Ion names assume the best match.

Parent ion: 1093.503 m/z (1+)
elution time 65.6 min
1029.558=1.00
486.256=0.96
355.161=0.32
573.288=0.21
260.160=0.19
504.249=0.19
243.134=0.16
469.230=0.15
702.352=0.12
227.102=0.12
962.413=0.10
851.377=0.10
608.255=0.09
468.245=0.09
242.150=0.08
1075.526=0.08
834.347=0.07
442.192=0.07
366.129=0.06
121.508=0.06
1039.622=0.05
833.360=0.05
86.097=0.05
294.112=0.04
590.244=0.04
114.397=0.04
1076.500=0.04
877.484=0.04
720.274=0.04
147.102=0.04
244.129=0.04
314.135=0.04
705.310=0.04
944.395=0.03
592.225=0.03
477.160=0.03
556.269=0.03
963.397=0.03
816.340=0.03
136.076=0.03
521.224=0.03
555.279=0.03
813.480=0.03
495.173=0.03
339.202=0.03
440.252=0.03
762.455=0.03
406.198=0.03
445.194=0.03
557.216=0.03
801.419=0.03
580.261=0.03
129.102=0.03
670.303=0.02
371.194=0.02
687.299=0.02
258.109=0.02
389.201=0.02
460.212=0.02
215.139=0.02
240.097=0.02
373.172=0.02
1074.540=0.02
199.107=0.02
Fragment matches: 86.097 -> imm. L/I; 136.076 -> imm. Y; 199.107 -> internal PE-CO; 215.139 -> a2; 227.102 -> internal PE; 240.097 -> internal EQ-H2O; 242.150 -> y2-H2O; 243.134 -> b2; 258.109 -> internal EQ; 260.160 -> y2; 314.135 -> internal SPE; 355.161 -> internal PEQ; 366.129 -> internal YDS; 371.194 -> y3-H2O; 389.201 -> y3; 406.198 -> b3; 442.192 -> internal SPEQ; 468.245 -> y4-H2O; 469.230 -> y4-NH3; 486.256 -> y4; 495.173 -> internal EYDS; 521.224 -> b4; 555.279 -> y5-H2O; 573.288 -> y5; 580.261 -> a5; 590.244 -> b5-H2O; 608.255 -> b5; 670.303 -> y6-H2O; 687.299 -> b6-H2O; 705.310 -> b6; 816.340 -> b7-H2O; 833.360 -> y7-H2O; 834.347 -> b7; 851.377 -> y7; 944.395 -> b8-H2O; 962.413 -> b8; 963.397 -> y8-NH3
Best match: IEYDSPEQL
Confidence in the match: secure
Alternatives: none
PTMs: none; Monoisotopic mass: 1092.4975 Da; Matched intensity: 61%; Cleavages seen: 7 of 8; Species: Homo sapiens; Precursor neutral mass: 1092.496 Da; Order taken from the database: I1-E2

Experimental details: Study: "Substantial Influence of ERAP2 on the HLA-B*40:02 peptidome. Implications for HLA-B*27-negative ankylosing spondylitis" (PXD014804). Source species: Homo sapiens. Sample conditions: strain: HMy2.C1R transfected with HLA-B*40:02; material: B lymphoblastoid cells; extract: HLA class I-bound peptides (W6/32 immunoaffinity, acid elution). Enzyme: none (no digestion step). Note that the data were acquired on Q Exactive with HCD fragmentation.